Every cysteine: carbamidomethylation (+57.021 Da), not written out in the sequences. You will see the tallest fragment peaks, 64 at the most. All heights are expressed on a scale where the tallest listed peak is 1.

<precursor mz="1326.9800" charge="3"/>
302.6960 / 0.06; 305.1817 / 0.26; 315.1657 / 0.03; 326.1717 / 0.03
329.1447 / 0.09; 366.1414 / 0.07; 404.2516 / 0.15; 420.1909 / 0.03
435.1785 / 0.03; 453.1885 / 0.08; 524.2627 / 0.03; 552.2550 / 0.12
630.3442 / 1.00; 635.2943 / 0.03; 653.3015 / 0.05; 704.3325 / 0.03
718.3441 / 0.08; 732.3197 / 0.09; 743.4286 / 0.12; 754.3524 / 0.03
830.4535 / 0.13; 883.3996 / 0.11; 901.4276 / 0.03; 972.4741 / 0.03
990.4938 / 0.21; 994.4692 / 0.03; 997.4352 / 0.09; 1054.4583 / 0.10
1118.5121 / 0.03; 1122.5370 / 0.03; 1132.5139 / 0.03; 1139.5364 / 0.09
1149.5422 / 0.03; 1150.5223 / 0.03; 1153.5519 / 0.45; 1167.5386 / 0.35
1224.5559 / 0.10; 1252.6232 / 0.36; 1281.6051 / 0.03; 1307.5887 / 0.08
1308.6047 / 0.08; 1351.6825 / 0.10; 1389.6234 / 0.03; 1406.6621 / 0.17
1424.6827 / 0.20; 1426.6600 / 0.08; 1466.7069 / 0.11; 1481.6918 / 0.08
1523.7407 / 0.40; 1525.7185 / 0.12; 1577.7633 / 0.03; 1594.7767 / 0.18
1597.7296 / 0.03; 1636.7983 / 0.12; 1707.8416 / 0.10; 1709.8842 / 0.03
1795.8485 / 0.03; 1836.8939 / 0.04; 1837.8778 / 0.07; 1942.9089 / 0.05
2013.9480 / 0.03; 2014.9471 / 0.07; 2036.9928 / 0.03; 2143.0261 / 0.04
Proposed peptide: HEWVTTENGIGTVGISNFAQEALGDVVYCSLPEVGTK at M+1 (0.90)
Mods: only the fixed ones | Formula: C175H269N45O59S | Calculated mass: 3976.9153 Da | Share of listed intensity explained: 87% | Protein: Glycine cleavage system H protein, mitochondrial (GCSH, P23434) | Taxon: Homo sapiens | Precursor neutral mass: 3977.918 Da (M+1 peak) | Order taken from the database: H1-W3, T12-V13, S16-N17, P32-E33, G35-K37
Peaks accounted for:
- 305.1817: y3
- 315.1657: ISN internal
- 326.1717: PEV internal
- 329.1447: AQE internal
- 404.2516: y4
- 435.1785: b3-H2O
- 453.1885: b3
- 524.2627: a4
- 552.2550: b4
- 630.3442: y6
- 635.2943: b5-H2O
- 653.3015: b5
- 704.3325: b13-NH3(2+)
- 743.4286: y7
- 754.3524: b6
- 830.4535: y8
- 883.3996: b7
- 972.4741: y9-H2O
- 990.4938: y9
- 997.4352: b8
- 1054.4583: b9
- 1139.5364: a10
- 1149.5422: b10-H2O
- 1150.5223: b10-NH3
- 1153.5519: y10
- 1167.5386: b10
- 1224.5559: b11
- 1252.6232: y11
- 1307.5887: b12-H2O
- 1308.6047: b12-NH3
- 1351.6825: y12
- 1406.6621: b13-H2O
- 1424.6827: b13
- 1466.7069: y13
- 1481.6918: b14
- 1523.7407: y14
- 1577.7633: b15-NH3
- 1594.7767: b15
- 1636.7983: y15
- 1707.8416: y16
- 1795.8485: b17
- 1836.8939: y17
- 1942.9089: b18
- 2013.9480: b19
- 2014.9471: b19 M+1

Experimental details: Sample: Homo sapiens. Recorded for this sample: strain: OVISE; material: cultured cells; genotype: ARID1A mutant with tet-inducible wild-type ARID1A; treatment: vehicle (DMSO); time: 96 h; medium: RPMI 1640 with 10% fetal calf serum. Enzyme: trypsin. Note that fragmentation was by HCD.